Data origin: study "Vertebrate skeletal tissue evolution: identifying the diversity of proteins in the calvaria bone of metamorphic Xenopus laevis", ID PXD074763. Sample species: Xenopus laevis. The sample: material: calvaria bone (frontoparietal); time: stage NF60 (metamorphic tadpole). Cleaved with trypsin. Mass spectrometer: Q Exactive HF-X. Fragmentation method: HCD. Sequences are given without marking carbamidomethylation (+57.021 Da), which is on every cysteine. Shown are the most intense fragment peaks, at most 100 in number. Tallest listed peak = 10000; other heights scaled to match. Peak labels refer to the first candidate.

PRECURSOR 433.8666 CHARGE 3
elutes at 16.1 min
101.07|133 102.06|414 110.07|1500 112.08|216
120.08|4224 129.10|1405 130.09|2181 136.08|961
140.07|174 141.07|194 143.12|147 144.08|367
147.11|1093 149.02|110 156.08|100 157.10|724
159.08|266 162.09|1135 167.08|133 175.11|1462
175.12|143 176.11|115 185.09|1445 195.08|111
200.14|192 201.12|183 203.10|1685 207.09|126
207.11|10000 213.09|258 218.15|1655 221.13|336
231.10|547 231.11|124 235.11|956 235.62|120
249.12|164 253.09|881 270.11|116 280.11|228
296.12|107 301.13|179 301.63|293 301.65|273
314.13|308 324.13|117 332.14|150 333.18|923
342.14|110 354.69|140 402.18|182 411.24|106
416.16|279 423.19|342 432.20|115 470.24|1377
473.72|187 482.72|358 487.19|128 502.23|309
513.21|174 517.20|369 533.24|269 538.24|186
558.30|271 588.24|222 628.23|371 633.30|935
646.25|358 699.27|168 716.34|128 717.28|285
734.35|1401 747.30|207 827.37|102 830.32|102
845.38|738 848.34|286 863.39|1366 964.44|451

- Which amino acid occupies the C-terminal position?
  Lysine (K)

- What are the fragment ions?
  y1 +K 147.11, y2 +A 218.15, y3 +D 333.18, y4 +H 470.24, y4^2 235.62, y5 +Y 633.30, y6 +T 734.35, y7 +E 863.39, y7^2 432.20, y8 +T 964.44, y8^2 482.72, y9^2 +T 533.24, b2 +SF 235.11, y1-H2O 129.10, y1-NH3 130.09, y2-H2O 200.14, y2-NH3 201.12, y6-H2O 716.34, y7-H2O 845.38, y7-H2O^2 423.19, y8-H2O^2 473.72, a2 207.11, int. TT-CO 175.11, int. TT-H2O 185.09, int. TT 203.10, int. TE-H2O 213.09, int. FT-CO 221.13, int. TE 231.10, int. FT 249.12, int. HD 253.09, int. YH 301.13, int. TTE-H2O 314.13, int. HDA 324.13, int. TTE 332.14, int. TYH 402.18, int. YHD 416.16, int. YHDA 487.19, int. TYHD 517.20, E immonium 102.06, H immonium 110.07, F immonium 120.08, Y immonium 136.08

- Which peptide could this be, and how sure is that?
  SFTTETYHDAK (very high, 99%)

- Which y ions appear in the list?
  y1, y2, y3, y4, y5, y6, y7, y8 and y9.

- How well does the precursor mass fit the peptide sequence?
  A theoretical m/z of 433.8666 puts the error at +0.1 ppm.